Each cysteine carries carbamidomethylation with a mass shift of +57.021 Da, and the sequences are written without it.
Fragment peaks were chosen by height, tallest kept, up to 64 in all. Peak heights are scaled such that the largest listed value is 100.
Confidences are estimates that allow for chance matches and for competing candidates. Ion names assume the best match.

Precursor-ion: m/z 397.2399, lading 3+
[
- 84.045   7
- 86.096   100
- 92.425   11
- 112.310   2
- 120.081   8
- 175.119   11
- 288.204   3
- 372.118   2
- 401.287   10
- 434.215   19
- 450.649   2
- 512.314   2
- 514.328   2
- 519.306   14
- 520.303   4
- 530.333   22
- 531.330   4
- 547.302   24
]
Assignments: 86.096 [imm(L/I)], 547.302 [b4], 530.333 [y4], 434.215 [b3], 519.306 [a4], 175.119 [y1], 401.287 [y3], 84.045 [imm(E-H2O)], 288.204 [y2], 512.314 [y4-H2O]
First choice: RYNLLEILR (prob. 99%)
Modified residues: none
Formula: C54H92N16O14
Monoisotopic mass: 1188.6979 Da
Explained intensity: 86%
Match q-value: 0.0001
Neutral mass: 1188.698 Da

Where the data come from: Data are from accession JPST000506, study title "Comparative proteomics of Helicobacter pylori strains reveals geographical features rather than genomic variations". Experimental condition: organism: Helicobacter pylori. The proteins underwent trypsin digestion.